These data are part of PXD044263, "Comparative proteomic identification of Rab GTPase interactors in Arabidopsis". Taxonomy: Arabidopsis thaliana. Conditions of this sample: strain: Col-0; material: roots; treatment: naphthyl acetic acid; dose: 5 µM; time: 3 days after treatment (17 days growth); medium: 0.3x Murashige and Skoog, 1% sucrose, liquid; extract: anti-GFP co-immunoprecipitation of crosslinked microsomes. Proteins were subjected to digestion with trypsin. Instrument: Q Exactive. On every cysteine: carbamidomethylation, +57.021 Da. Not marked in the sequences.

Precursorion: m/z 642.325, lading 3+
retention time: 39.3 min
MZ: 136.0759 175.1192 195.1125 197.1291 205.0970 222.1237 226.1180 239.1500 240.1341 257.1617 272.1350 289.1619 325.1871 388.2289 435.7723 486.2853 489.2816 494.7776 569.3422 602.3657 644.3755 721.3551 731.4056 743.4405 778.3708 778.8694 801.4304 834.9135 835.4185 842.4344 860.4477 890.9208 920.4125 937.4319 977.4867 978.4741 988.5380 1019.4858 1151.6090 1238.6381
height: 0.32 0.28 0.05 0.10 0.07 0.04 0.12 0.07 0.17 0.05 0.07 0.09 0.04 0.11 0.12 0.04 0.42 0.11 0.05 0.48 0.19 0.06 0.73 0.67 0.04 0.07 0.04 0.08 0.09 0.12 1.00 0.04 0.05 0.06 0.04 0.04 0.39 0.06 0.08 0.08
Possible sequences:
1. KQLN[+0.9840]SDSYKEELTVNR [85%]
Mods: deamidation on N4
Calculated mass: 1923.9538 Da
Intensity explained: 74%
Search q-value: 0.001
Measured neutral mass: 1923.953 Da
Marked peaks: {"y1": 175.12, "y2": 289.16, "y3": 388.23, "y4": 489.28, "y5": 602.37, "y6": 731.41, "y7": 860.45, "y8": 988.54, "y8^2+": 494.78, "y9": 1151.61, "y10": 1238.64, "y13^2+": 778.37, "y14^2+": 834.91, "b2": 257.16, "b8": 937.43, "y2-NH3": 272.14, "y7-H2O": 842.43, "b2-H2O": 239.15, "b2-NH3": 240.13, "b8-NH3": 920.41, "Imm-Y": 136.08, "y13^2+ 13C": 778.87, "y14^2+ 13C": 835.42}